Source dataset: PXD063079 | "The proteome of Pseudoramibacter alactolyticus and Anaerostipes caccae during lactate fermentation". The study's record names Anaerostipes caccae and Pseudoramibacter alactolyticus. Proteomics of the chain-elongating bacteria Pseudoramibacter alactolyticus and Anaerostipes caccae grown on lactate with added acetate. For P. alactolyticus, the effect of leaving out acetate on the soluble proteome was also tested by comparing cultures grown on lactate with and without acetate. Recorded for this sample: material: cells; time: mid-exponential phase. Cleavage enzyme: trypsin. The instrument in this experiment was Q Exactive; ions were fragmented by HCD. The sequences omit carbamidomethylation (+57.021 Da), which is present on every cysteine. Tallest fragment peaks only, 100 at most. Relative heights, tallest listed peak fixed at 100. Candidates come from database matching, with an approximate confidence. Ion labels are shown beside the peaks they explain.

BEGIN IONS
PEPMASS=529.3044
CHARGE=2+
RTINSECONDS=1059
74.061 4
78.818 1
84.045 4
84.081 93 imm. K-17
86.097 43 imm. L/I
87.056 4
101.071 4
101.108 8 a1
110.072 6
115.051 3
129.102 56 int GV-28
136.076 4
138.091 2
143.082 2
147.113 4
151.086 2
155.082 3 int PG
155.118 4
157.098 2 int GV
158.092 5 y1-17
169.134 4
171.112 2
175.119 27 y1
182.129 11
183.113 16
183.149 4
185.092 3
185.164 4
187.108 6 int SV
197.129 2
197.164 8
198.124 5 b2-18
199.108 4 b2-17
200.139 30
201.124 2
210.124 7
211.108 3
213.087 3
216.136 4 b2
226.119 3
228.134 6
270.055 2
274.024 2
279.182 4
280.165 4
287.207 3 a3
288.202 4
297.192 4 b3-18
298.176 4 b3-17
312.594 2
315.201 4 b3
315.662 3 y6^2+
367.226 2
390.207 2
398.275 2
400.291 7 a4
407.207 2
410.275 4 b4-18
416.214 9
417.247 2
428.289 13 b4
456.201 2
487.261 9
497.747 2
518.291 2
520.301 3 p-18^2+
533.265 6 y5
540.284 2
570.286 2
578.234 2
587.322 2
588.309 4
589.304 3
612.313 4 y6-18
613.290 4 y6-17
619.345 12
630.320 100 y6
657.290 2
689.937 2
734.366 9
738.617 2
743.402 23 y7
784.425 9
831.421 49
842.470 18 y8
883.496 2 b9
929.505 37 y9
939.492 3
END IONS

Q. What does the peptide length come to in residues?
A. A total of 10 residues.

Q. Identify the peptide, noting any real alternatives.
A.
1. KSVLPGVSDR, probability 0.99

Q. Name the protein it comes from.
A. Uncharacterized protein (HMP0721_1535, E6MHQ0, Pseudoramibacter alactolyticus), residues 183 to 192.

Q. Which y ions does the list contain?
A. y1, y5, y6, y7, y8 and y9.

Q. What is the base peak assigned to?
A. That's y6 at m/z 630.320, in other words the last 6 residues (PGVSDR), charge 1+.